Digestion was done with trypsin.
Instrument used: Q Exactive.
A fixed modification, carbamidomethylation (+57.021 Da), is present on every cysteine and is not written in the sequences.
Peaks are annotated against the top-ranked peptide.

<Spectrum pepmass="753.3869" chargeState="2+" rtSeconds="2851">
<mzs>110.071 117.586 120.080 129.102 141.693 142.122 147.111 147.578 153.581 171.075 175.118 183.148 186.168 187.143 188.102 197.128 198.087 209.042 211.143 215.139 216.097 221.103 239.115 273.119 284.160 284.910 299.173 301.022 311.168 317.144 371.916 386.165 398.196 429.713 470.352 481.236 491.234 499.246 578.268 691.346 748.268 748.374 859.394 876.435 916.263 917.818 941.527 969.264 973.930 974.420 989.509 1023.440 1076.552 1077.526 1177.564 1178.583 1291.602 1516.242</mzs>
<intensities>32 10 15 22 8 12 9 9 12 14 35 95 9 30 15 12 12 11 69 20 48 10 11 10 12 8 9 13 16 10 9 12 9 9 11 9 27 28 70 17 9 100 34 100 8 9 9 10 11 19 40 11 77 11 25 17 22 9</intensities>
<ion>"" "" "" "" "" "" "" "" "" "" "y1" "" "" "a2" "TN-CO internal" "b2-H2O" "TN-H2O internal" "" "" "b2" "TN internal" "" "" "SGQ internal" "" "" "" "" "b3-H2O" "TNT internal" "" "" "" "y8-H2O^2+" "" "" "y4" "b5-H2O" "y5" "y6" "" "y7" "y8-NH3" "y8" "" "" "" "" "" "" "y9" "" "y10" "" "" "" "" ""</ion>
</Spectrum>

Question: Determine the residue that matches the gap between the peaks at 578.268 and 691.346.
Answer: The two peaks differ by 113.078; this matches leucine or isoleucine (L/I), residue mass 113.084.

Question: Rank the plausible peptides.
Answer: LTNTSIQGISGQMR
Certainty: firm, 99%
Other possibilities: none

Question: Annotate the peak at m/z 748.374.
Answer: Assignment for m/z 748.374: y7, i.e. the last 7 residues (GISGQMR), charge 1+.

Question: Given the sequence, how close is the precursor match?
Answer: The m/z calculates to 753.3907, so the error is -5.0 ppm.

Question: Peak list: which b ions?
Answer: b2.

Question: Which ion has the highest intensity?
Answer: The annotation at m/z 748.374 is y7, which stands for the last 7 residues (GISGQMR), charge 1+.